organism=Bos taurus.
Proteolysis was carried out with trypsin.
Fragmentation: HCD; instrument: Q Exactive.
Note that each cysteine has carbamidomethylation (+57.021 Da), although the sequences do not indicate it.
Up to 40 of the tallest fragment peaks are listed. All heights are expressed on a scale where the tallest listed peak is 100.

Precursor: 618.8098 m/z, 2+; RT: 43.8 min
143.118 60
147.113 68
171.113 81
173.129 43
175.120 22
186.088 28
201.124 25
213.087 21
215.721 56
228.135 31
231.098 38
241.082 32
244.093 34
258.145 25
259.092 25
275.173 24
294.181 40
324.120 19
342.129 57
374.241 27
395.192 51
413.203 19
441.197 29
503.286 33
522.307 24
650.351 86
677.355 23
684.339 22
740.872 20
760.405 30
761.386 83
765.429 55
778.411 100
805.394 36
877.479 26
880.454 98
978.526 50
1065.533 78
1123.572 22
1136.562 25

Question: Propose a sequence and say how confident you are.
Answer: EETVQFEVQK, probability 0.99

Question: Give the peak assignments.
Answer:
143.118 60 ?
147.113 68 y1
171.113 81 ?
173.129 43 internal TV-CO
175.120 22 ?
186.088 28 ?
201.124 25 internal TV
213.087 21 ?
215.721 56 ?
228.135 31 internal VQ
231.098 38 a2
241.082 32 b2-H2O
244.093 34 ?
258.145 25 y2-NH3
259.092 25 b2
275.173 24 y2
294.181 40 ?
324.120 19 ?
342.129 57 b3-H2O
374.241 27 y3
395.192 51 ?
413.203 19 ?
441.197 29 b4-H2O
503.286 33 y4
522.307 24 ?
650.351 86 y5
677.355 23 ?
684.339 22 ?
740.872 20 ?
760.405 30 y6-H2O
761.386 83 y6-NH3
765.429 55 ?
778.411 100 y6
805.394 36 ?
877.479 26 y7
880.454 98 ?
978.526 50 y8
1065.533 78 ?
1123.572 22 ?
1136.562 25 ?

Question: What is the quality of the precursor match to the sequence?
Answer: The theoretical m/z is 618.8090, which gives an error of +1.3 ppm.